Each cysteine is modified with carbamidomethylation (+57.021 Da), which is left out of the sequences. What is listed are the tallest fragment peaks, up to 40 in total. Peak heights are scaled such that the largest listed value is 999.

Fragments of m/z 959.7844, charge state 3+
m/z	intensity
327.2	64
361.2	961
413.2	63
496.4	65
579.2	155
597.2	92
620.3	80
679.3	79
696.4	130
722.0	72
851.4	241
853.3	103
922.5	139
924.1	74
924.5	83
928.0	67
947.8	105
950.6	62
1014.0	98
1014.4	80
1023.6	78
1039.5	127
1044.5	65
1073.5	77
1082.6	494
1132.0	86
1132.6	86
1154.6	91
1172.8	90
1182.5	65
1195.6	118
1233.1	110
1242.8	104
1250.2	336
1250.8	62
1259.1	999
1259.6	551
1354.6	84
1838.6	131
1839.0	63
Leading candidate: [Gln->pyro-Glu]-QGLMTTVHATTASQLTVDGSM[Oxidation]KGSDWR - firm
Elemental formula: C120H193N35O43S2; Calculated mass: 2876.3433 Da; Cleavages seen: 13 of 26; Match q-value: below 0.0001
Peak annotations:
327.2	64	?
361.2	961	y2
413.2	63	b4
496.4	65	b5-H2O
579.2	155	?
597.2	92	?
620.3	80	y5
679.3	79	?
696.4	130	b7-H2O
722.0	72	y20^3
851.4	241	b8
853.3	103	?
922.5	139	b9
924.1	74	?
924.5	83	?
928.0	67	y17^2
947.8	105	?
950.6	62	?
1014.0	98	y19^2
1014.4	80	?
1023.6	78	b10
1039.5	127	y9
1044.5	65	?
1073.5	77	y20-H2O^2
1082.6	494	y20^2
1132.0	86	y21^2
1132.6	86	?
1154.6	91	y10
1172.8	90	?
1182.5	65	y22^2
1195.6	118	b12
1233.1	110	y23^2
1242.8	104	?
1250.2	336	b25-H2O^2
1250.8	62	?
1259.1	999	b25^2
1259.6	551	?
1354.6	84	y12
1838.6	131	?
1839.0	63	b18

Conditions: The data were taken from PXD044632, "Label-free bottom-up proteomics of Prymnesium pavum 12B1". Source organism: Prymnesium parvum. Experimental condition: strain: 12B1; material: lyophilized cell pellet; extract: tryptic peptides (urea/SDS lysate). The digesting enzyme was trypsin. Instrument used: Orbitrap Fusion. Fragmentation used: CID. The fragment scans are low resolution (about ±0.5 m/z).